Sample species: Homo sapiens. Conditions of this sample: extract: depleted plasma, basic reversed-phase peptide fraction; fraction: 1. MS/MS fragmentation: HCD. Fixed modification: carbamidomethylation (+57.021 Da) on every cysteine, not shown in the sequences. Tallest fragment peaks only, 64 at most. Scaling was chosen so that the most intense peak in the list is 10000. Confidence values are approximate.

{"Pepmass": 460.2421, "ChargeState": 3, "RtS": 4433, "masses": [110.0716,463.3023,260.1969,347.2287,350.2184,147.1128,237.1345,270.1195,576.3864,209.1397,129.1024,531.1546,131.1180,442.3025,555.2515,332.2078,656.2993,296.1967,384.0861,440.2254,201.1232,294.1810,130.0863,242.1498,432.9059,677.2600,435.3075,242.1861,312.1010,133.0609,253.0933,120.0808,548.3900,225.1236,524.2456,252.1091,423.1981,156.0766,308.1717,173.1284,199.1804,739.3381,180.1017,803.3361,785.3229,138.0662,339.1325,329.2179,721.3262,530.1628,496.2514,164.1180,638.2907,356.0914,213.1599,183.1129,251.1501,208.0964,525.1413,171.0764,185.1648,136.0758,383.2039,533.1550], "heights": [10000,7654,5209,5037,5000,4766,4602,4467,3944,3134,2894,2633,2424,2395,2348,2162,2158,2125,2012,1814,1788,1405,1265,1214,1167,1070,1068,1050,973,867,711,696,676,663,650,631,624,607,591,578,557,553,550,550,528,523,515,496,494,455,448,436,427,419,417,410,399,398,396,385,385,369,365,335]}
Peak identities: 133.0609 y1 +N, 270.1195 y2 +H, 383.2039 y3 +L, 440.2254 y4 +G, 555.2515 y5 +D, 656.2993 y6 +T, 803.3361 y7 +M[Oxidation], 237.1345 b2 +HV, 350.2184 b3 +I, 463.3023 b4 +I, 576.3864 b5 +L, 252.1091 y2-H2O, 253.0933 y2-NH3, 423.1981 y4-NH3, 638.2907 y6-H2O, 739.3381 y7-CH4SO, 785.3229 y7-H2O, 332.2078 b3-H2O, 209.1397 a2, 435.3075 a4, 548.3900 a5, 185.1648 VI-CO internal, 213.1599 VI internal, 251.1501 LH internal, 308.1717 GLH internal, 110.0716 H immonium
Rank 1: HVIILM[Oxidation]TDGLHN - very strong, 99%
Modifications: oxidation on M6 | Calculated mass: 1377.7075 Da | Share of listed intensity explained: 53% | Bonds covered: 10 of 11 | Protein match: Complement factor B (CFB, P00751) | Position in protein: 382-393 | Organism: Homo sapiens | Observed mass: 1377.704 Da | Order not fixed by the main ion series: H1-V2